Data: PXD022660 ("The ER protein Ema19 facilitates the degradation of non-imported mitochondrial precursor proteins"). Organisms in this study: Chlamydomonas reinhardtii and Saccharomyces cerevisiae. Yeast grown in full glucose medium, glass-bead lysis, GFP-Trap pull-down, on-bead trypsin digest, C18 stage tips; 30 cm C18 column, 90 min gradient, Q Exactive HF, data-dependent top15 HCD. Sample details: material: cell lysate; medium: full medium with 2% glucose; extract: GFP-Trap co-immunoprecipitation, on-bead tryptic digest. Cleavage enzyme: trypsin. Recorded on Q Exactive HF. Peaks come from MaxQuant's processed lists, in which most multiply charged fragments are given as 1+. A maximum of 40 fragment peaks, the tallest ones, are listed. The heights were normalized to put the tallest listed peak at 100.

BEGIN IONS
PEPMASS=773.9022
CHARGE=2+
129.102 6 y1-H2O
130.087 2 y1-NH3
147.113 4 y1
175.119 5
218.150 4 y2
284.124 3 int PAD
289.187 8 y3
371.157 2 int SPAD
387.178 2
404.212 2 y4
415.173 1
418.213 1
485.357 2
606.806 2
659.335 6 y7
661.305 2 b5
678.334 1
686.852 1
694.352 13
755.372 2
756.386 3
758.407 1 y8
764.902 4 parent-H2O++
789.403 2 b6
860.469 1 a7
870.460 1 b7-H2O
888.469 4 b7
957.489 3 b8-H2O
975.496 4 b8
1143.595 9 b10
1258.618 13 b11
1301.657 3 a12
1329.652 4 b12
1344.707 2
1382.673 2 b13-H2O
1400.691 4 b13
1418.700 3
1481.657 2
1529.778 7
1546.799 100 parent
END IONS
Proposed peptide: FNRENKVSPADAAK (almost certain, 99%)
Monoisotopic mass: 1545.7900 Da; Error: -0.1 ppm; Share of listed intensity explained: 80%; Backbone bonds with an ion: 8 of 13; Source protein: Small ribosomal subunit protein eS26A (RPS26A, P39938); Position in protein: 103-116; Species: Saccharomyces cerevisiae; Neutral mass: 1545.790 Da; Order not shown by the fragments: F1-N5, P9-A10